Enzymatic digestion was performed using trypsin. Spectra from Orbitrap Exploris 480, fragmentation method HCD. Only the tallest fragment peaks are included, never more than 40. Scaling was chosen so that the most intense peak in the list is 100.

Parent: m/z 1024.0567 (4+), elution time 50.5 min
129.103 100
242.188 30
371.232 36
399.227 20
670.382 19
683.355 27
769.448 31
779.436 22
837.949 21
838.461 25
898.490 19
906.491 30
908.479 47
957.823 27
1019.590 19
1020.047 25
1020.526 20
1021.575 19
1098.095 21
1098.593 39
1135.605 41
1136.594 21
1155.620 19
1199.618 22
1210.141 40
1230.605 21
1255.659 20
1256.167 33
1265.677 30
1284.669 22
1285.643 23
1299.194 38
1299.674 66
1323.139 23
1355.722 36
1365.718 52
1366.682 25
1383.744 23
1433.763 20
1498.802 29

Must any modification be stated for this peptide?
No, there is none to report.

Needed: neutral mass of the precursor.
The m/z less the proton mass (1.00728), all multiplied by 4, is 4092.198 Da.

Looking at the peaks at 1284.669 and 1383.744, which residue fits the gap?
The step is 99.075; valine (V) has residue mass 99.068 and matches it.

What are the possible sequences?
LKELADVESIEGVISSLDGTKYAPIVTENLEEFEKVK
Confidence: 0.90
Not ruled out: n/a

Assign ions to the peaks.
779.44 [y6], 908.48 [y7], 1021.58 [y8], 1135.61 [y9], 683.36 [y11++], 837.95 [y14++], 1098.10 [y19++], 1155.62 [y20++], 1255.66 [y22++], 1299.19 [y23++], 1355.72 [y24++], 1433.76 [y26++], 242.19 [b2], 371.23 [b3], 670.38 [b6], 769.45 [b7], 898.49 [b8], 1098.59 [b10], 1284.67 [b12], 1383.74 [b13], 1210.14 [b23++], 129.10 [y1-H2O], 1365.72 [b13-H2O], 1020.05 [b20-H2O++], 1020.53 [b20-NH3++], 399.23 [internal LADV], 1256.17 [y22++ iso1]